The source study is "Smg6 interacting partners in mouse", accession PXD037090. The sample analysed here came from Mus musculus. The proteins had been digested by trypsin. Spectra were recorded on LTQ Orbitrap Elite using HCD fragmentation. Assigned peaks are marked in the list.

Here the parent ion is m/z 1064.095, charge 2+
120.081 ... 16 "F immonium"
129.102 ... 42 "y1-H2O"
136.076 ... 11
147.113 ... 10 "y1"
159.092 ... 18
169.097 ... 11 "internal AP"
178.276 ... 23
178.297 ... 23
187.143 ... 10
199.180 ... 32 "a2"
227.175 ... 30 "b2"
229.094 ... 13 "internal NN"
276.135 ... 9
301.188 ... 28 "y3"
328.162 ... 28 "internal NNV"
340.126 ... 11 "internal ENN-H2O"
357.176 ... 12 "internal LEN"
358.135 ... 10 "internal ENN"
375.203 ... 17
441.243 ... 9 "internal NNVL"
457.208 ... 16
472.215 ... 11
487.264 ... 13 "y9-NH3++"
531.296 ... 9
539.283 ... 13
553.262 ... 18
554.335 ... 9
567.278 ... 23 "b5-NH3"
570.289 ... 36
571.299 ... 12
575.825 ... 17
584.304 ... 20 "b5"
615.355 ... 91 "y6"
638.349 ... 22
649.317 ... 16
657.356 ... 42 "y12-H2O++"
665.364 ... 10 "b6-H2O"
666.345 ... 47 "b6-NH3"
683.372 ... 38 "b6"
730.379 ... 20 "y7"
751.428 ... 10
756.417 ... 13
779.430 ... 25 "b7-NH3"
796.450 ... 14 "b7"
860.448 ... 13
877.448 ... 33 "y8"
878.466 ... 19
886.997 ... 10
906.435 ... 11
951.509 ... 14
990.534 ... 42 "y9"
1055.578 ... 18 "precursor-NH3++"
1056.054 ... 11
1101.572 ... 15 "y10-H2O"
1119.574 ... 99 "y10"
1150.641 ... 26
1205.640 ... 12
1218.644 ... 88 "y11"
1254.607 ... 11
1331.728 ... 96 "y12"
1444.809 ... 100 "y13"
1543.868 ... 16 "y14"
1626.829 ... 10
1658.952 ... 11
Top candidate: ILENNVLLVELFDSRAPGK (confidence 99%)
PTMs: none; Formula: C96H159N25O29; Matched intensity: 71%; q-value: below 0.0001; Protein match: RING finger protein 17 (Rnf17, Q99MV7); Protein positions: 853-871; Organism: Mus musculus; Order not fixed by the main ion series: E3-N5, S14-A16, P17-G18